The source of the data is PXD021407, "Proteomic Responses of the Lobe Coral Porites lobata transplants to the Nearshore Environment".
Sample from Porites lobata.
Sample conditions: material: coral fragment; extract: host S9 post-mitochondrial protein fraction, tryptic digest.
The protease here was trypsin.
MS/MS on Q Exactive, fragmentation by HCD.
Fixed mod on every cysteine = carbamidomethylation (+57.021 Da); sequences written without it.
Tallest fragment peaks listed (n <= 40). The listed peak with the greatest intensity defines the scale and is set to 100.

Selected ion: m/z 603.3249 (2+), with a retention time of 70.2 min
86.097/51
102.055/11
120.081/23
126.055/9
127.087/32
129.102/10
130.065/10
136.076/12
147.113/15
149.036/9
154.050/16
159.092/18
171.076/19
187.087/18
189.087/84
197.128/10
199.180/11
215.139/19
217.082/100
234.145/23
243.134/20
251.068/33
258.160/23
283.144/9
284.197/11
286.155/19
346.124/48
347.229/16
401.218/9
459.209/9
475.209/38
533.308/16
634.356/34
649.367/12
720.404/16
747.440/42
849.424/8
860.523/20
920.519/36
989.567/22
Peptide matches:
- SEEIITWLSK 0.99
Theoretical neutral mass: 1204.6340 Da | Error: +1.1 ppm | Bond coverage: 8 of 9 | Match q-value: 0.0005 | From protein: Protein disulfide-isomerase (PLOB_00012322, A0ABN8QYD3) | Protein positions: 123-132 | Organism: Porites lobata | Neutral mass: 1204.635 Da | Residues the ladder does not order: S1-E2
What each peak is: 217.082 b(2), 189.087 a(2), 86.097 Imm-L/I, 346.124 b(3), 747.440 y(6), 634.356 y(5), 234.145 y(2), 989.567 y(8), 243.134 int. EI, 860.523 y(7), 215.139 int. IT, 159.092 Imm-W, 533.308 y(4), 347.229 y(3), 147.113 y(1), 102.055 Imm-E, 129.102 y(1)-H2O, 197.128 int. IT-H2O, 459.209 b(4), 401.218 int. ITW